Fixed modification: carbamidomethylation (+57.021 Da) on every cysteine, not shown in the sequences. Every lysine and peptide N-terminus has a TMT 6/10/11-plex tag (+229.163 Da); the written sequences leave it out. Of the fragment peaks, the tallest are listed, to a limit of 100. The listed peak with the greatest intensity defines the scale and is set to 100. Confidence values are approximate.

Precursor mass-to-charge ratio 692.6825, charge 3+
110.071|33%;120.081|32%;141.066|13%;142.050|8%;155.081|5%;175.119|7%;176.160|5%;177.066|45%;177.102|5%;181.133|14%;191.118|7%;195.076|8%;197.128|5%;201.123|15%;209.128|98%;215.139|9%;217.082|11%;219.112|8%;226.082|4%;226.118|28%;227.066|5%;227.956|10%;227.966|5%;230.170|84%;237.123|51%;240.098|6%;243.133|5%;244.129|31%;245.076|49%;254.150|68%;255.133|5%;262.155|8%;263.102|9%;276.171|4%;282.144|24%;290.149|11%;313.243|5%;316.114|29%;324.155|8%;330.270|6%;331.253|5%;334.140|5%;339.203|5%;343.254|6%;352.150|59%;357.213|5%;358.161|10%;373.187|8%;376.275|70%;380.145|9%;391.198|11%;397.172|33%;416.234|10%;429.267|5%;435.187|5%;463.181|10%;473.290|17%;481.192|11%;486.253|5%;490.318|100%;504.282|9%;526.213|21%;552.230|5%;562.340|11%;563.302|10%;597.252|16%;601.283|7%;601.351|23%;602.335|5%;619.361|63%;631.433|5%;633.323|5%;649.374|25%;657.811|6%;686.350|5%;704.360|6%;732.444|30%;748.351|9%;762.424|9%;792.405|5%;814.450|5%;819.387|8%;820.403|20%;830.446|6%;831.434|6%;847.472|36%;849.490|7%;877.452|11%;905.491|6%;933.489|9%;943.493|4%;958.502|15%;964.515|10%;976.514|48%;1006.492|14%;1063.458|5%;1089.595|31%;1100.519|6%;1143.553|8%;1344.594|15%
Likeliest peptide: ADFEQLHEDLQQAFR
Estimated confidence: 90%
Modified residues: only the fixed ones | Monoisotopic mass: 2075.0275 Da | Mass error: -0.9 ppm | Explained intensity: 15% | Cleavages seen: 8 of 14 | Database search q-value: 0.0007 | From protein: V-type proton ATPase catalytic subunit A isoform 2 (Vha68-2, Q27331) | Residues: 596-610 | Taxon: Drosophila melanogaster | Observed mass: 2075.026 Da | Residues whose order the peaks leave open: A1-D2, E4-Q5, L10-F14
Fragment annotation:
* 110.071 = imm. H
* 120.081 = imm. F
* 175.119 = y1
* 230.170 = intact tag
* 416.234 = b2
* 563.302 = b3
* 657.811 = b9^2
* 762.424 = y6
* 792.405 = a5
* 820.403 = b5
* 877.452 = y7
* 905.491 = a6
* 933.489 = b6
* 1006.492 = y8
* 1143.553 = y9

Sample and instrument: This sample is of Drosophila melanogaster origin. The sample: material: embryos; time: 18-24 h after egg laying; extract: anti-HA immunoprecipitation; mixed conditions: BRWD3-HA IP and Oregon-R control IP, 3 replicates each. The protease here was trypsin. The peptide ions were fragmented by HCD; the mass spectrometer was Orbitrap Fusion.